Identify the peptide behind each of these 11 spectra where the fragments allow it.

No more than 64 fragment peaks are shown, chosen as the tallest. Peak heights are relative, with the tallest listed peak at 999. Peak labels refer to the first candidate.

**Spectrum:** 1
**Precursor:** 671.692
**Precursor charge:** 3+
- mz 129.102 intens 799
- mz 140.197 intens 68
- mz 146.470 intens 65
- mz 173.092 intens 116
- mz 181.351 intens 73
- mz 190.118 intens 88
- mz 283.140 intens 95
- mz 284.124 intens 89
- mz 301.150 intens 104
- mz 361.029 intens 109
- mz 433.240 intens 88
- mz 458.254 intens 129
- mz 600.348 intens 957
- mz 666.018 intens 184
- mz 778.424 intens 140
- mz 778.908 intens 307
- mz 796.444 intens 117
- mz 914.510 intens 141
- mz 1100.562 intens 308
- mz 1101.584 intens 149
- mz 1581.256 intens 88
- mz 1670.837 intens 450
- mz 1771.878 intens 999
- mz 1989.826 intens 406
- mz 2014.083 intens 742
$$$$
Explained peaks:
ion	m/z
y5	600.348
prec-NH3+++	666.018
y14++	778.908
y8	914.510
y10	1100.562
y15	1670.837
y16	1771.878
Interpretation: KLTNLDN(+0.98)LGEGEKPQLSR (weak, 45%); or KLTN(+0.98)LDNLGEGEKPQLSR (weak, 40%); or other (very weak, 15%)

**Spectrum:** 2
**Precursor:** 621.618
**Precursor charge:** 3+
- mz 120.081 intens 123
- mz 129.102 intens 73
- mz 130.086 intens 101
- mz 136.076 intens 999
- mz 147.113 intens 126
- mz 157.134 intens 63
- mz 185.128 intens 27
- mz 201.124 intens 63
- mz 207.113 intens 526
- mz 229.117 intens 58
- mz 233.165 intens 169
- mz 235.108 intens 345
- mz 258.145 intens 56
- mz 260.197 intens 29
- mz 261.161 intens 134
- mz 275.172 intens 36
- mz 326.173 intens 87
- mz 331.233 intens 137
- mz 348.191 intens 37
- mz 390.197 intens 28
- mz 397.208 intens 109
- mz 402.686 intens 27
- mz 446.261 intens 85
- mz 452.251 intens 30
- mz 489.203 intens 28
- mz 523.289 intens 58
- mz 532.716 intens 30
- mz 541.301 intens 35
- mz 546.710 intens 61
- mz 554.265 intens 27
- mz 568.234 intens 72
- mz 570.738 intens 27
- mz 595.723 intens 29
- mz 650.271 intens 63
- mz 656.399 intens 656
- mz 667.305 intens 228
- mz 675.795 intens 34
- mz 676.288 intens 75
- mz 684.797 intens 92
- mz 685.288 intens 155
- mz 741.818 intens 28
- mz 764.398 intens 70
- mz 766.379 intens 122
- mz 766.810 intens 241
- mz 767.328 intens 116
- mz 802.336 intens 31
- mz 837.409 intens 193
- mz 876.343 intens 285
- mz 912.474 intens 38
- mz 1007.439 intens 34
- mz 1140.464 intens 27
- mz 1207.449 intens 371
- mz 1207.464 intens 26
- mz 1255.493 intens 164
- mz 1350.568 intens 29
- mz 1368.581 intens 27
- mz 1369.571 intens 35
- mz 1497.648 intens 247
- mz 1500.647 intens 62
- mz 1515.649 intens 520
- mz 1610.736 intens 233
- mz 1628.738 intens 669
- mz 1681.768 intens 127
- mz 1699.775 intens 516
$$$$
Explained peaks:
ion	m/z
imm F	120.081
y1-H2O	129.102
y1-NH3	130.086
imm Y	136.076
y1	147.113
int. AL-CO	157.134
int. AL	185.128
int. LD-CO	201.124
a2	207.113
int. LD	229.117
int. LF-CO	233.165
b2	235.108
y2	260.197
int. LF	261.161
int. DPL	326.173
y3	331.233
b3	348.191
int. PLDA	397.208
y4	446.261
y10++	570.738
y6	656.399
y12-H2O++	675.795
y12-NH3++	676.288
y12++	684.797
b7	876.343
y10	1140.464
b10	1207.449
y11	1255.493
y12-H2O	1350.568
y12	1368.581
y13-H2O	1497.648
y13	1515.649
y14-H2O	1610.736
y14	1628.738
y15-H2O	1681.768
y15	1699.775
Interpretation: YALFLDDESDPLDALK with a calcium ion in place of two protons (+37.947 Da); the site is not settled (strong, 90%)

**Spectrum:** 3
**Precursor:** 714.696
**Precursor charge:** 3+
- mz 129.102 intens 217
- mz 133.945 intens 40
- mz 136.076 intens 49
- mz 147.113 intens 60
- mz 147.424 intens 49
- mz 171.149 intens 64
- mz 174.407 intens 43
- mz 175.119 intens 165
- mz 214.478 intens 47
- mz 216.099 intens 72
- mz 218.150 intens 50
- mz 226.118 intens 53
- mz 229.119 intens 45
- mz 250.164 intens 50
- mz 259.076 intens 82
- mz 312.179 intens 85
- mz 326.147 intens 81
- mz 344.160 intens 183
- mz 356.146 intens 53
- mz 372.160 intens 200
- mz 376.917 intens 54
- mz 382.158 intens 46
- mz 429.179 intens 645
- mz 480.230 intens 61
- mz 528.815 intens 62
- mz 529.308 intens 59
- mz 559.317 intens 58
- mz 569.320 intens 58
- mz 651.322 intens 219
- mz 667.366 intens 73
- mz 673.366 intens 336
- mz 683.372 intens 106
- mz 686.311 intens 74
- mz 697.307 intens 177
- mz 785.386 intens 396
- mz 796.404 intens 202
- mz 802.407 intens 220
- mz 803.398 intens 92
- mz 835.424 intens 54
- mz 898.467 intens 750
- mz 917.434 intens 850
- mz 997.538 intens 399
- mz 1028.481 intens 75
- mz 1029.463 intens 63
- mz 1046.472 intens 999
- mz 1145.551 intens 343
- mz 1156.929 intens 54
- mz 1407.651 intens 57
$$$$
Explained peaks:
ion	m/z
y1	175.119
int. EV	229.119
int. PEE	356.146
y5	559.317
int. PEEVLV	667.366
y6	673.366
b6	686.311
b7	785.386
y7	802.407
b8	898.467
y8	917.434
b9	997.538
y9-H2O	1028.481
y9-NH3	1029.463
y9	1046.472
y10	1145.551
Interpretation: MAKPEEVLVVEN(+0.98)ENGEVVR (very strong, 98%)

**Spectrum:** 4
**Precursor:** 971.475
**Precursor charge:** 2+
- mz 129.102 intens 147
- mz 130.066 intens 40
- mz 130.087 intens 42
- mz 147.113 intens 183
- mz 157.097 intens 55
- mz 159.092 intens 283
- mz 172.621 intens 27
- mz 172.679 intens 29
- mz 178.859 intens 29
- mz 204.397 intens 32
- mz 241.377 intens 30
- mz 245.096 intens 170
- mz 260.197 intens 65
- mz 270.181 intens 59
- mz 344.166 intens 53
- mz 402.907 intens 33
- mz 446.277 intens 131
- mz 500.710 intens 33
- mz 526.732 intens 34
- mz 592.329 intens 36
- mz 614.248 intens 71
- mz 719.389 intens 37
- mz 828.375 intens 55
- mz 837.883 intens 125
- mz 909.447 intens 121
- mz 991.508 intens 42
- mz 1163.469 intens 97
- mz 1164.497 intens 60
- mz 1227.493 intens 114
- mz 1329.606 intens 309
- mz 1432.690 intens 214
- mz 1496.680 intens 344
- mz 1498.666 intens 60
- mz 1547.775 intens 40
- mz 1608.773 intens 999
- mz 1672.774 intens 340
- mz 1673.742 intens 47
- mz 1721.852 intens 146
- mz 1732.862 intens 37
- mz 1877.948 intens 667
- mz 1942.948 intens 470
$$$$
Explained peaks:
ion	m/z
a2	129.102
y1-NH3	130.087
y1	147.113
b2	157.097
imm W	159.092
y2	260.197
b3	270.181
int. PM(+15.99)V	344.166
y3	446.277
y14-NH3++	828.375
y8	909.447
y11	1329.606
b14	1496.680
y14-CH4SO	1608.773
y14	1672.774
y15-CH4SO	1721.852
Interpretation: GVLPM(+15.99)VYQEPAASDWLK + a sodium ion in place of a proton (+21.982 Da) (site open) (very weak, 35%); or other (moderate, 65%)

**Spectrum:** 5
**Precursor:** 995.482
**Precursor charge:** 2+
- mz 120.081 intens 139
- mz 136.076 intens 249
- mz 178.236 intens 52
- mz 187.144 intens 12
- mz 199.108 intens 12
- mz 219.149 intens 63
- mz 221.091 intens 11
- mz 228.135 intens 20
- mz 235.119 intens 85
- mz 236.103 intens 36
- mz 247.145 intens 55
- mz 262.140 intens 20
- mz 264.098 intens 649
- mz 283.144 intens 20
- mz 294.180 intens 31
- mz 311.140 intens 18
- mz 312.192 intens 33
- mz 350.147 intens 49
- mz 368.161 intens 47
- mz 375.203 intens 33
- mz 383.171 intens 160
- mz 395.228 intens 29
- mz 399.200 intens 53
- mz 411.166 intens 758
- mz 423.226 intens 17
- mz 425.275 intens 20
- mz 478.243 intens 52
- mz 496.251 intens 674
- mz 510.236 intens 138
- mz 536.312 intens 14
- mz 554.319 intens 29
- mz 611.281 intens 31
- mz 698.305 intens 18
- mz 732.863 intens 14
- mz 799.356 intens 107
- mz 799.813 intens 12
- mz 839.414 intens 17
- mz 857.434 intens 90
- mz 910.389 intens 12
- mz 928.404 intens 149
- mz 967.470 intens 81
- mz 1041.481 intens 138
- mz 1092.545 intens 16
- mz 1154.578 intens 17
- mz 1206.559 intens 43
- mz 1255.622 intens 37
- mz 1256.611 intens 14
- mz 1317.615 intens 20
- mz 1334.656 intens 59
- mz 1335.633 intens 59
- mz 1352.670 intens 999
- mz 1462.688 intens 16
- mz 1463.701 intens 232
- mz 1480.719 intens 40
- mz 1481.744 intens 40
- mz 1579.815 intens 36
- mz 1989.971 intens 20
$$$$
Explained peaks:
ion	m/z
imm F	120.081
imm Y	136.076
int. PT	199.108
int. FV-CO	219.149
int. VQ	228.135
int. PH	235.119
a2	236.103
int. FV	247.145
y2	262.140
b2	264.098
int. YF-CO	283.144
int. PTI-H2O	294.180
int. YF	311.140
int. PTI	312.192
int. DPH	350.147
int. FVQ	375.203
a3	383.171
y3	399.200
b3	411.166
int. PTII	425.275
y4-H2O	478.243
y4	496.251
b4	510.236
int. PTIIE	554.319
y5	611.281
y6	698.305
y7	799.356
y8-H2O	910.389
y8	928.404
y9	1041.481
y10	1154.578
y11	1255.622
y12-H2O	1334.656
y12-NH3	1335.633
y12	1352.670
y13-NH3	1463.701
y13	1480.719
y14	1579.815
Interpretation: (+43.01)-GYFVQPTIIETSDPHDK (strong, 90%)

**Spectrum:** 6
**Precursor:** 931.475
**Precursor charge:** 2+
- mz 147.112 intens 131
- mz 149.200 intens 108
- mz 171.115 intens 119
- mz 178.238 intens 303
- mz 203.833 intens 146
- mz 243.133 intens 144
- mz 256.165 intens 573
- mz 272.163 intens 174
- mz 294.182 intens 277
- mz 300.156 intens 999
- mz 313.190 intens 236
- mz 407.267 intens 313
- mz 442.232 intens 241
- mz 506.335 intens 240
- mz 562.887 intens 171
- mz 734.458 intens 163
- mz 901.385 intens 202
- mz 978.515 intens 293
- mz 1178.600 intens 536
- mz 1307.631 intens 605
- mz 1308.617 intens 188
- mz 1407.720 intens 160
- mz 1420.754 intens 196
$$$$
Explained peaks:
ion	m/z
y1	147.112
int. IG	171.115
int. EL	243.133
b2	256.165
y2	294.182
int. IGE	300.156
b3	313.190
y3	407.267
b4	442.232
y4	506.335
y6	734.458
y8	978.515
y10	1178.600
y11	1307.631
Interpretation: (+43.01)-VIGELEAEDEDIVLFK (moderate, 80%); or other (very weak, 20%)

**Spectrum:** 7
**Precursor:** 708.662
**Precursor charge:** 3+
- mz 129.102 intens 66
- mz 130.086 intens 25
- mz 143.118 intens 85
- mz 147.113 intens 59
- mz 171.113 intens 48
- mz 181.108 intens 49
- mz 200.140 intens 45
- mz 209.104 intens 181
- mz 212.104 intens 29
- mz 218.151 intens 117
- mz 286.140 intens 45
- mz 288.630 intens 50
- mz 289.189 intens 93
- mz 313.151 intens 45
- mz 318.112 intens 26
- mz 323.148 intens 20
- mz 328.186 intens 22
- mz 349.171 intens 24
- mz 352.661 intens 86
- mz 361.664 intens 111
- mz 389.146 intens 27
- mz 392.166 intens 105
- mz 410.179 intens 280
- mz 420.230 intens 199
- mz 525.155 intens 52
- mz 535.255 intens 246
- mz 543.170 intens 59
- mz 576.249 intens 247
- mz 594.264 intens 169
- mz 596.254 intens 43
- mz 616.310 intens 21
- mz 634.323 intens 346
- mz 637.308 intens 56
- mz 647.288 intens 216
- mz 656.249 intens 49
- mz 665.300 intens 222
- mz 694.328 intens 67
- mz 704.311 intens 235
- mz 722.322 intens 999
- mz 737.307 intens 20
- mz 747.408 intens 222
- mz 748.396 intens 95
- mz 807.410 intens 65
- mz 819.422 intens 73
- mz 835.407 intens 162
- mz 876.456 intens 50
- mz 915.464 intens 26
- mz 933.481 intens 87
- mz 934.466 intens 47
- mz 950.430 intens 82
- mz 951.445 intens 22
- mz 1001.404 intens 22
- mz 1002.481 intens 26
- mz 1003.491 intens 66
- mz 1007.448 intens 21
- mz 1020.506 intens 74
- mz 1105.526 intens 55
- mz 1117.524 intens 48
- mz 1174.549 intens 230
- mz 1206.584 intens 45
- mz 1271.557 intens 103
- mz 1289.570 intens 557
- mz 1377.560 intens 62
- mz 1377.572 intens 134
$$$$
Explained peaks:
ion	m/z
y1-H2O	129.102
y1-NH3	130.086
int. GI-CO	143.118
y1	147.113
int. GI	171.113
a2	181.108
y2-H2O	200.140
b2	209.104
y2	218.151
int. GID	286.140
b7-H2O++	288.630
y3	289.189
int. PSAG	313.151
int. DMA	318.112
b4	323.148
int. IVD	328.186
b9-H2O++	352.661
b9++	361.664
b5-H2O	392.166
b5	410.179
y4	420.230
y5	535.255
b7-H2O	576.249
b7	594.264
b14++	596.254
y6-H2O	616.310
y6	634.323
a8	637.308
b8-H2O	647.288
b8	665.300
a9	694.328
b9-H2O	704.311
b9	722.322
y7	747.408
a10	807.410
b10	835.407
y8	876.456
y9-H2O	915.464
y9	933.481
b11	950.430
y10-NH3	1003.491
b12	1007.448
y10	1020.506
y11	1117.524
y12	1174.549
y13-H2O	1271.557
y13	1289.570
b16	1377.572
Interpretation: HAGGSPSAGIDGD(-18.01)SGEIVDMAAK (strong, 85%); or other (very weak, 15%)

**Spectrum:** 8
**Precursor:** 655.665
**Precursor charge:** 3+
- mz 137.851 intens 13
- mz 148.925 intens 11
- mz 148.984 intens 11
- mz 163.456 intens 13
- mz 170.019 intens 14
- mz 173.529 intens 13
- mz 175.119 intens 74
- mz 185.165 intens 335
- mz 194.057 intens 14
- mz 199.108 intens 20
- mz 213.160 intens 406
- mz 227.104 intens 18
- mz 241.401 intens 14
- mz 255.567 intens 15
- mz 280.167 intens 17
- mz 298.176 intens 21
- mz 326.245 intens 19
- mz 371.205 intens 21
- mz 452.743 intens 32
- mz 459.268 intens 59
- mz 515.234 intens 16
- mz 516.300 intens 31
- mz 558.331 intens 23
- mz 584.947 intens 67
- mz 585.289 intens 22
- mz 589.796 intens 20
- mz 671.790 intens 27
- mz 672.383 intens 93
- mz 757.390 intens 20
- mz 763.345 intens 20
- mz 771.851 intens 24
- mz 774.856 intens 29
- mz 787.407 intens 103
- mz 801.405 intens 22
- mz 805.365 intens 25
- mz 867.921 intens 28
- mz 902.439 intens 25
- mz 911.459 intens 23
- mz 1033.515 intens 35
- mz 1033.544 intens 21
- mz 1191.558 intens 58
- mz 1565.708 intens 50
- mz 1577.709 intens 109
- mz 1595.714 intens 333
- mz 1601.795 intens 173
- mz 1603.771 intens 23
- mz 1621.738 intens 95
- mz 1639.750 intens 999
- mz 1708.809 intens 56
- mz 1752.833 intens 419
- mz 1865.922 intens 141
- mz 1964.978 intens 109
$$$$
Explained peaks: no ion series assigned
Interpretation: not identified

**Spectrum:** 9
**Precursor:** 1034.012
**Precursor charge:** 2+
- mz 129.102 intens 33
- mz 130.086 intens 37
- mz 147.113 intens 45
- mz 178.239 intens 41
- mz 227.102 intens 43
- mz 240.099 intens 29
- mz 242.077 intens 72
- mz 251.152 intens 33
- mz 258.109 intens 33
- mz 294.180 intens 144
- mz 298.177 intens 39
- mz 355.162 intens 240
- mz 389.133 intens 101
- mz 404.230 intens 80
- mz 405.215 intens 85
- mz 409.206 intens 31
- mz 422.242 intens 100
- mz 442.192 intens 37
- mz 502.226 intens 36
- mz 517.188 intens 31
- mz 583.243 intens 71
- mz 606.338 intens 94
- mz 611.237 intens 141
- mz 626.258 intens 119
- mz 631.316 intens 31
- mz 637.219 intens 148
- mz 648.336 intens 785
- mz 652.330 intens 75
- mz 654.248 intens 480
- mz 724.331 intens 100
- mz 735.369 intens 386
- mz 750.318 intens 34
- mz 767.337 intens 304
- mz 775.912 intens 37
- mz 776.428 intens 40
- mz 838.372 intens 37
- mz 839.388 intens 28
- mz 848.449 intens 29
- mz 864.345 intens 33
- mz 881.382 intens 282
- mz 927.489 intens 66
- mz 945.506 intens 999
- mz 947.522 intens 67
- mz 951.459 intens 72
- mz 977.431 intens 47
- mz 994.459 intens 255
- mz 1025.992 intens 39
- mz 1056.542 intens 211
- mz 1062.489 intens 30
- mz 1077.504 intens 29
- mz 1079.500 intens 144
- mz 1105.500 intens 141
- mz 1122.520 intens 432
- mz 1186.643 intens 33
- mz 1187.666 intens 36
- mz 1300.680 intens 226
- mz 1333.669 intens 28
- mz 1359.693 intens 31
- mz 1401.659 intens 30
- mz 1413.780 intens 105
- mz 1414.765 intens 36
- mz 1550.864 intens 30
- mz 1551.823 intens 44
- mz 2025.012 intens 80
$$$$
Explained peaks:
ion	m/z
y1-H2O	129.102
y1-NH3	130.086
y1	147.113
int. PE	227.102
int. EQ-H2O	240.099
b2-H2O	242.077
int. HI	251.152
int. EQ	258.109
y2	294.180
int. PLS	298.177
int. PEQ	355.162
b3	389.133
y3-H2O	404.230
y3-NH3	405.215
y3	422.242
int. SPEQ	442.192
int. PEQF	502.226
b4	517.188
a5	626.258
y5-NH3	631.316
b5-NH3	637.219
y5	648.336
int. PLSPEQ	652.330
b5	654.248
y6	735.369
b6-NH3	750.318
b6	767.337
y13++	775.912
y7	848.449
b7-NH3	864.345
b7	881.382
y8-H2O	927.489
y8	945.506
b8-NH3	977.431
b8	994.459
y9-NH3	1056.542
b9-NH3	1105.500
b9	1122.520
y10	1186.643
y11	1300.680
b12-H2O	1401.659
y12	1413.780
Interpretation: (+43.01)-SEEQHINLQPLSPEQFK (strong, 90%)

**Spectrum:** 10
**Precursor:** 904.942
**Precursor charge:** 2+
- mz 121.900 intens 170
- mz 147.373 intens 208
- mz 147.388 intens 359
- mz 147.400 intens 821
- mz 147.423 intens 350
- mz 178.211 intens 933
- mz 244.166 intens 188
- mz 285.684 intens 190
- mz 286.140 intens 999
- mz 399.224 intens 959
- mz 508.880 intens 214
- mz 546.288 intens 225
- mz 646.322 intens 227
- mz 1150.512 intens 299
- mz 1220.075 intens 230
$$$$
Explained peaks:
ion	m/z
y2	244.166
b2	286.140
b3	399.224
b4	546.288
y6	646.322
y10	1150.512
Interpretation: (+43.01)-LELFLPEDYPM(+15.99)SAPK (very weak, 35%); or other (moderate, 65%)

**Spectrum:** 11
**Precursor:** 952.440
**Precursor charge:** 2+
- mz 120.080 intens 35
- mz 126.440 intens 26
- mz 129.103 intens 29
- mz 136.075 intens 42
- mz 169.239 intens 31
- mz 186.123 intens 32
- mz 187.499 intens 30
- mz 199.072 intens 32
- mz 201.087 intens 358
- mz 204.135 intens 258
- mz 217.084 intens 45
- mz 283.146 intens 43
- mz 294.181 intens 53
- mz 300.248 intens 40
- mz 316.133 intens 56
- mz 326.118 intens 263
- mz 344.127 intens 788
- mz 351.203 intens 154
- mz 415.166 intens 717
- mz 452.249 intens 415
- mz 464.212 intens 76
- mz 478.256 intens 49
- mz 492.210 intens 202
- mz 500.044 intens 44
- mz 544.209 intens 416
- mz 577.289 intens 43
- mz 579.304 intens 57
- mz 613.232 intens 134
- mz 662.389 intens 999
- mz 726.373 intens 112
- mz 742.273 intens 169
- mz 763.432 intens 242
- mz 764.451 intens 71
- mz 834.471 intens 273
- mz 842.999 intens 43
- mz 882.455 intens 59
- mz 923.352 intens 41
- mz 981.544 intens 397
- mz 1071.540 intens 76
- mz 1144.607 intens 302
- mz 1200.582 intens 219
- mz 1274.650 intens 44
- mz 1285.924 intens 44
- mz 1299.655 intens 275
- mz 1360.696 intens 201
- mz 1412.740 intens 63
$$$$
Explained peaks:
ion	m/z
imm F	120.080
y1-H2O	129.103
imm Y	136.075
y2-H2O	186.123
int. ES-H2O	199.072
int. AE	201.087
y2	204.135
int. ES	217.084
a3	316.133
b3-H2O	326.118
b3	344.127
y3	351.203
b4	415.166
y4	452.249
b5	544.209
b6-H2O	613.232
y6	662.389
b7-H2O	742.273
y7	763.432
y8	834.471
b8	923.352
y9	981.544
y10	1144.607
Interpretation: C(+39.99)SLAESEYFATPITFGK (moderate, 70%); or other (very weak, 30%)

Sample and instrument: Organisms in this study: Spodoptera frugiperda and Trichoplusia ni. Digested with trypsin. The software merged each recognised isotope cluster into one peak at charge 1.